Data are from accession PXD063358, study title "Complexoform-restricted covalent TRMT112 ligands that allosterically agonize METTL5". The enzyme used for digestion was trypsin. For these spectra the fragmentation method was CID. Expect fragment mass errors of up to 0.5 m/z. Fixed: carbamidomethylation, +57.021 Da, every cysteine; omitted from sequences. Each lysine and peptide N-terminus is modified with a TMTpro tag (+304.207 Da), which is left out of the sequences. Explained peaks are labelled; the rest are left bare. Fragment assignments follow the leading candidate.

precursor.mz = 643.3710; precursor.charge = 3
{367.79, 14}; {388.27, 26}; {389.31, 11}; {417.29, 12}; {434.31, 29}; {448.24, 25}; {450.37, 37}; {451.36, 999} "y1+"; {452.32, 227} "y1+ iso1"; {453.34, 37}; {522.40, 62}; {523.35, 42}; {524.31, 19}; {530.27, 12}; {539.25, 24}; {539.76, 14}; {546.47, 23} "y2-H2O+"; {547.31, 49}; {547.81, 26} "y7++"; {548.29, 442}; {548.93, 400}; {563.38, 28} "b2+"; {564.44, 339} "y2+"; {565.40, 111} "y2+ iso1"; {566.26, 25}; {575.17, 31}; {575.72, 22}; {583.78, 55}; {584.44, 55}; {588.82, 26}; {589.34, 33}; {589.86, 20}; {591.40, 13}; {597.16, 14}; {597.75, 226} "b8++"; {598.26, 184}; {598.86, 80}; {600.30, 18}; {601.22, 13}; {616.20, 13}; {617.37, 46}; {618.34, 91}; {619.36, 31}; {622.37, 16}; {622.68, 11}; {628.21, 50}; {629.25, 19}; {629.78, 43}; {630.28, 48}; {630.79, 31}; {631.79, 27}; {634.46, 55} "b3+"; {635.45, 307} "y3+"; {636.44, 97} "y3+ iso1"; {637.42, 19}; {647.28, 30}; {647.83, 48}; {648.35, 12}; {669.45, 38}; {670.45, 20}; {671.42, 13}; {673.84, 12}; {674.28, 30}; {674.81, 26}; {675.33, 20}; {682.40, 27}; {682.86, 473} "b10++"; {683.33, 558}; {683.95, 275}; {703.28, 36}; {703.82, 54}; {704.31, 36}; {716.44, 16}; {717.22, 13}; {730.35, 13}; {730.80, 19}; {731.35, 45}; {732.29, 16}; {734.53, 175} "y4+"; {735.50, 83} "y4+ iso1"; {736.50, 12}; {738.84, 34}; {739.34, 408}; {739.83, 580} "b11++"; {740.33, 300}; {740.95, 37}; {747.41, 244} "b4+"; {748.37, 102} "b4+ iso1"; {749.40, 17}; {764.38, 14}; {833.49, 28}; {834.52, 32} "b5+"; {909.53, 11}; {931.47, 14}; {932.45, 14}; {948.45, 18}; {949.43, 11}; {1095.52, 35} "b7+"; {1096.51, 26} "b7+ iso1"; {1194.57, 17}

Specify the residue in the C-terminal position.
It is lysine (K).

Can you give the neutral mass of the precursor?
The calculation (m/z − 1.00728) × 3 returns 1927.091 Da.

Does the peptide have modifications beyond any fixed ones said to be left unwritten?
Yes (oxidation on M7).

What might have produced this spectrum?
- EEAISNM(+15.99)VVALK, 0.99

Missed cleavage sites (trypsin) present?
Zero missed sites.

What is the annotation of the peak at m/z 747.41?
Peak m/z 747.41 -> b4+: the first 4 residues (EEAI), charge 1+.

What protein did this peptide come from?
Acetyl-CoA carboxylase 1 (ACACA, Q13085), residues 568 to 579; the same sequence is also encoded elsewhere (other genes: 1).